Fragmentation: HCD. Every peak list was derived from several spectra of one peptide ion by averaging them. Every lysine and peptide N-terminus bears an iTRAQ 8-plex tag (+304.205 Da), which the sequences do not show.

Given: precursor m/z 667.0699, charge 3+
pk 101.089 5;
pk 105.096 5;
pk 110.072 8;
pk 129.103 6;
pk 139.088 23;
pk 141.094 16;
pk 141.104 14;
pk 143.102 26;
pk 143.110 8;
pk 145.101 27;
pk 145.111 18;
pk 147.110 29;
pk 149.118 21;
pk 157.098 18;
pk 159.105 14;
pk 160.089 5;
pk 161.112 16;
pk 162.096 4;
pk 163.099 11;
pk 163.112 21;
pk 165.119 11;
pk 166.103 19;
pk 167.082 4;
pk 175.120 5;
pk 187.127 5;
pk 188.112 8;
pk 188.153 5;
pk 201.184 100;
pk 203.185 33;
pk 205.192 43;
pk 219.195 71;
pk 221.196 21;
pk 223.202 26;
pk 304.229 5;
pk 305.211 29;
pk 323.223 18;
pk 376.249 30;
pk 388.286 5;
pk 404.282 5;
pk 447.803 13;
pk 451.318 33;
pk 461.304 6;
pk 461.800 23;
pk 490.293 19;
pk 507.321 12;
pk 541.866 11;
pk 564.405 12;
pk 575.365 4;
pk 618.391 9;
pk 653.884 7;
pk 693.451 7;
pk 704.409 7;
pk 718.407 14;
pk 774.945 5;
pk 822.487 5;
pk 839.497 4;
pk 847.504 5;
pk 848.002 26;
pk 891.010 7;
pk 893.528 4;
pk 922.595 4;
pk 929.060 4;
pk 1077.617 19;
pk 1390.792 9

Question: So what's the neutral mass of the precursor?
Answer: 1998.188 Da, the result of (m/z minus 1.00728) times 3.

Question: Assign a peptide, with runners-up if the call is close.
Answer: ANKPSAEELK
Probability: 99%

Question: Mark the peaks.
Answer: 305.211 = whole tag, 376.249 = b1, 451.318 = y1, 461.800 = b3(2+), 490.293 = b2, 564.405 = y2, 653.884 = b7(2+), 693.451 = y3, 718.407 = b8(2+), 774.945 = b9(2+), 822.487 = y4, 893.528 = y5, 922.595 = b3, 1077.617 = y7